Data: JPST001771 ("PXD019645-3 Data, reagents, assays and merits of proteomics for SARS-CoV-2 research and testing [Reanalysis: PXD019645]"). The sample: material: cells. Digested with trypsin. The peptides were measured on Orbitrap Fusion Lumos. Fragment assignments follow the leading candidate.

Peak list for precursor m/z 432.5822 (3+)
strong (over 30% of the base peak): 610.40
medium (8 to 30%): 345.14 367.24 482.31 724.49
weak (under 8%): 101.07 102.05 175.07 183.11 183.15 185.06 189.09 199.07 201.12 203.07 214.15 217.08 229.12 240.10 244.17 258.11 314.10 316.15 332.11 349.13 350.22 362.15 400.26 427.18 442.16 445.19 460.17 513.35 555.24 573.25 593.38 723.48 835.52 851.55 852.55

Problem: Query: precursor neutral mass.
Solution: Take the m/z, subtract 1.00728, multiply what remains by 3, and you get 1294.725 Da.

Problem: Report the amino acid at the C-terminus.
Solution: K, lysine.

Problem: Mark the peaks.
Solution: 244.17 -> y2 | 400.26 -> y3 | 513.35 -> y4 | 610.40 -> y5 | 723.48 -> y6 | 851.55 -> y7 | 229.12 -> b2 | 316.15 -> b3 | 445.19 -> b4 | 573.25 -> b5 | 593.38 -> y5-17 | 427.18 -> b4-18 | 555.24 -> b5-18 | 201.12 -> a2 | 175.07 -> internal-DS-28 | 185.06 -> internal-DS-18 | 189.09 -> internal-SE-28 | 199.07 -> internal-SE-18 | 203.07 -> internal-DS | 217.08 -> internal-SE | 240.10 -> internal-EQ-18 | 258.11 -> internal-EQ | 314.10 -> internal-DSE-18 | 332.11 -> internal-DSE | 345.14 -> internal-SEQ | 367.24 -> internal-PLR | 460.17 -> internal-DSEQ | 101.07 -> immonium Q | 102.05 -> immonium E

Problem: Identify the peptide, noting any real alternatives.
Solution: LDSEQLPLRPK (prob. 99%)

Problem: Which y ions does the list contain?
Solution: y2, y3, y4, y5, y6 and y7.